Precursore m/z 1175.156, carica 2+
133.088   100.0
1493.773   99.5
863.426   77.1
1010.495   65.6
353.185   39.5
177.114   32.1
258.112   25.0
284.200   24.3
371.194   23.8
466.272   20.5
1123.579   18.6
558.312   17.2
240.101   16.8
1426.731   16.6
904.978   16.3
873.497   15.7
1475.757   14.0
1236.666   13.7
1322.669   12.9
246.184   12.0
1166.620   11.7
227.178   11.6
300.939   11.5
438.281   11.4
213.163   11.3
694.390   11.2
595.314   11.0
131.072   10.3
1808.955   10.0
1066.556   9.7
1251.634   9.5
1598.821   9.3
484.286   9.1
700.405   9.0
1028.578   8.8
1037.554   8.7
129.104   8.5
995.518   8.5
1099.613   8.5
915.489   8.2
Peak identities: 1598.821 [y16], 1808.955 [y18 +PL], 904.978 [y18 2+], 213.163 [b2 +VL], 284.200 [b3 +A], 129.104 [y1-H2O], 700.405 [y7-NH3], 1166.620 [prec-NH3 2+]
Candidate: VLAIGSPLGSEYASSVTEGIISAK
ID confidence: possible
Neutral mass: 2348.297 Da
Further peaks fit a co-eluting peptide: KLESLESQLANAAATEVFSDVK (2+, m/z 1175.63): 246.184 [y2], 595.314 [y5], 694.390 [y6], 915.489 [b8], 995.518 [y9], 1028.578 [b9], 1066.556 [y10], 1099.613 [b10], 1251.634 [y12]

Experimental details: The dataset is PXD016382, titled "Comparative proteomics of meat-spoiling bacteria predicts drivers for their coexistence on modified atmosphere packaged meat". Recorded for this sample: material: bacterial cells; medium: meat simulation medium; time: exponential growth phase. The digesting enzyme was trypsin. The instrument in this experiment was Q Exactive HF-X; ions were fragmented by HCD.